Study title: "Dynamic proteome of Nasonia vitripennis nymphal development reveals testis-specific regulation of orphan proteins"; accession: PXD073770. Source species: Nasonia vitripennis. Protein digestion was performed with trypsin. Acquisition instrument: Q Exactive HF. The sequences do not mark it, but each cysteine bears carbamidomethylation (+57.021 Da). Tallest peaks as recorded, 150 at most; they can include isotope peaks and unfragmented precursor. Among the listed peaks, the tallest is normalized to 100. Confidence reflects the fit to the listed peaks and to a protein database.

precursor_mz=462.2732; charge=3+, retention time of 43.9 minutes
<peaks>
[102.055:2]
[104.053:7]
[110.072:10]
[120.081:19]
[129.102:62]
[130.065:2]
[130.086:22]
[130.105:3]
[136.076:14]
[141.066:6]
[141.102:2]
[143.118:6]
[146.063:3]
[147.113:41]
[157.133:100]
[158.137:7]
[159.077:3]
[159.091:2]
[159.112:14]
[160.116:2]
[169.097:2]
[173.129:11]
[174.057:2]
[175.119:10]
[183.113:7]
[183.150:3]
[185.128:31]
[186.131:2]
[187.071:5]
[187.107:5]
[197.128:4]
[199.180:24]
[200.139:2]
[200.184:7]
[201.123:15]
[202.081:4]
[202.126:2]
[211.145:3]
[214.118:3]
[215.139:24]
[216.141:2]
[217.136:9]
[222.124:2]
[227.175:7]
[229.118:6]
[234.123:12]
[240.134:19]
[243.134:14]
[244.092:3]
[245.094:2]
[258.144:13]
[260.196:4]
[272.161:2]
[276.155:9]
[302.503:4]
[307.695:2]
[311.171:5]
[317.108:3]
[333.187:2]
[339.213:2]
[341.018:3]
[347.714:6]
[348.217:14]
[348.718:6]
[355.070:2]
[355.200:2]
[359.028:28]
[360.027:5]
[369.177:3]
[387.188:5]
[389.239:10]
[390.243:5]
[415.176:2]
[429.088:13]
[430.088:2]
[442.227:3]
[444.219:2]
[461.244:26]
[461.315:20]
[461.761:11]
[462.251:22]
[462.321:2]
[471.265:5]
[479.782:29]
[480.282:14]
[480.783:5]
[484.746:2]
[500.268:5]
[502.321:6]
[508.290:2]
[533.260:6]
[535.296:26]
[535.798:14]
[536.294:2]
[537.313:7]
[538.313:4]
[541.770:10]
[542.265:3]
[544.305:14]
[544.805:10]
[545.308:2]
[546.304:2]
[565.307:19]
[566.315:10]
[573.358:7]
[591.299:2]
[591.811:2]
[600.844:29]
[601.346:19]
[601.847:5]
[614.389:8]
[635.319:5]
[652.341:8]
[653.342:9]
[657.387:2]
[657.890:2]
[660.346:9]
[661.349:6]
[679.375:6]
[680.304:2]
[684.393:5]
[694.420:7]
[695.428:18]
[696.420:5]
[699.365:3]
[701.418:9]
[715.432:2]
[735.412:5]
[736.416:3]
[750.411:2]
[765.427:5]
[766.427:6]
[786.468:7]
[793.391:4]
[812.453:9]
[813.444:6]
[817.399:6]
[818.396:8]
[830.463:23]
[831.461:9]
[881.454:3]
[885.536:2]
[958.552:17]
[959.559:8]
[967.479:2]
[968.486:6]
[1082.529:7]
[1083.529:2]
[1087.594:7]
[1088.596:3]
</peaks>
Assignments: 147.113 y1+; 276.155 y2+; 389.239 y3+; 502.321 y4+; 573.358 y5+; 701.418 y6+; 830.463 y7+; 958.552 y8+; 479.782 y8++; 1087.594 y9+; 544.305 y9++; 600.844 y10++; 657.387 y11++; 185.128 b2+; 684.393 b6+; 812.453 b7+; 129.102 y1-H2O+; 130.086 y1-NH3+; 258.144 y2-H2O+; 813.444 y7-NH3+; 471.265 y8-NH3++; 535.296 y9-H2O++; 157.133 a2+; 369.177 EKE-H2O internal; 387.188 EKE internal; 442.227 EQAL internal; 500.268 IEKE internal; 102.055 immonium E; 130.105 y1-H2O+ isotope; 158.137 a2+ isotope; 186.131 b2+ isotope; 480.282 y8++ isotope; 480.783 y8++ 2nd isotope; 535.798 y9-H2O++ isotope; 536.294 y9-H2O++ 2nd isotope; 544.805 y9++ isotope; 545.308 y9++ 2nd isotope; 601.346 y10++ isotope; 601.847 y10++ 2nd isotope; 657.890 y11++ isotope; 831.461 y7+ isotope; 959.559 y8+ isotope; 1088.596 y9+ isotope
Putative peptide: ALIEKEQALLEK (near certain)
Error: +0.3 ppm
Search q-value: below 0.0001
Neutral mass: 1383.798 Da
Likely interfering peptide: LSVNSDIDFSKR, 3+, precursor 460.91. Ions: 175.119 y1+; 201.123 b2+; 390.243 y3+; 537.313 y4+; 652.341 y5+; 765.427 y6+; 967.479 y8+